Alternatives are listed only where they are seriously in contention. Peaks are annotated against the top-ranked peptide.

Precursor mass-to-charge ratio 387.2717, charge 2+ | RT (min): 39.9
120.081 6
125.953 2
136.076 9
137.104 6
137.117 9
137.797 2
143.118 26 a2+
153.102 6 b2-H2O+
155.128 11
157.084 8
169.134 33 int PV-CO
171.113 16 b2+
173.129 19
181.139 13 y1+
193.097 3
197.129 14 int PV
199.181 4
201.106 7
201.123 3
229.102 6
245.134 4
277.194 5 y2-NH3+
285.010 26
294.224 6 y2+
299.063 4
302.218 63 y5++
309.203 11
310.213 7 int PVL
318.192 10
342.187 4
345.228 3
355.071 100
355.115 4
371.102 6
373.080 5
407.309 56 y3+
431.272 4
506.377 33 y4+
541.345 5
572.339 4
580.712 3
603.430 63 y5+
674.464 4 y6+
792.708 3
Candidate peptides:
1. VAPVLIR(+6), 0.99
Precursor error: +2.9 ppm; Bond coverage: 6 of 6; Precursor neutral mass: 772.529 Da

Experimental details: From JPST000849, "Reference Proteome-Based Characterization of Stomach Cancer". Source species: Homo sapiens. Gastric cancer cell lysates mixed with a heavy SILAC-labelled reference proteome, digested, peptides fractionated, and fractions analysed by LC-MS/MS on a Q Exactive. The sample: strain: MKN-74; material: cells; health: stomach cancer; fraction: fraction 7. Digestion enzyme: trypsin. Recorded with HCD fragmentation (instrument: Q Exactive).